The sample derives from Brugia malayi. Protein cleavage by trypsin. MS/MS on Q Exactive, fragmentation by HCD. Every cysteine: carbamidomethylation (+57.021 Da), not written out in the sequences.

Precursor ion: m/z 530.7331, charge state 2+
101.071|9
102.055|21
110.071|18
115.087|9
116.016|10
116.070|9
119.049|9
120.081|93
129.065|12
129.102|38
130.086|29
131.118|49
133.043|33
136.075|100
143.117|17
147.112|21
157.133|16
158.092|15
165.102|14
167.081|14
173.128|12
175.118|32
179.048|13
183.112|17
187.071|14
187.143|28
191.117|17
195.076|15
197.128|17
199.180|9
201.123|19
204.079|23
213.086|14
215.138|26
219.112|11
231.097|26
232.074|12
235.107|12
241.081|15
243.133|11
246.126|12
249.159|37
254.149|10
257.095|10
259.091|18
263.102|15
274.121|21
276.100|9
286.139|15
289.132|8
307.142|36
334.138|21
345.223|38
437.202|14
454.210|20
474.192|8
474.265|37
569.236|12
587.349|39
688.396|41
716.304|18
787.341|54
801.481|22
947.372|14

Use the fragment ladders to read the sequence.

For the precursor at m/z 530.7331 in charge state 2+, the neutral mass is 1059.452 Da.

y series | from C-terminus | start H2O + H+ (19.018):
y1 147.112: +128.094 = K
y2 307.142: +160.030 = C(+57.02)
y3 454.210: +147.068 = F
y4 569.236: +115.026 = D
y5 716.304: +147.068 = F
y6 787.341: +71.037 = A
y7 947.372: +160.031 = C(+57.02)
Subtract the last y ion from the whole peptide (MH+): 113.09 = L/I

matched_peptide = LCAFDFCK; calculated_mass = 1059.452 Da. These steps cannot tell L from I.

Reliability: 99%
Peaks accounted for:
m/z 120.081: immonium F
m/z 129.102: y1-H2O
m/z 130.086: y1-NH3
m/z 133.043: immonium C(cam)
m/z 147.112: y1
m/z 246.126: a2
m/z 274.121: b2
m/z 289.132: y2-H2O
m/z 307.142: y2
m/z 334.138: internal-AFD
m/z 454.210: y3
m/z 474.192: y7++
m/z 569.236: y4
m/z 716.304: y5
m/z 787.341: y6
m/z 947.372: y7
Probably mixed in: EELTLEGIR, 2+, precursor 530.29. Ions: y1 175.118, b2 259.091, y3 345.223, y4 474.265, y5 587.349, y6 688.396, y7 801.481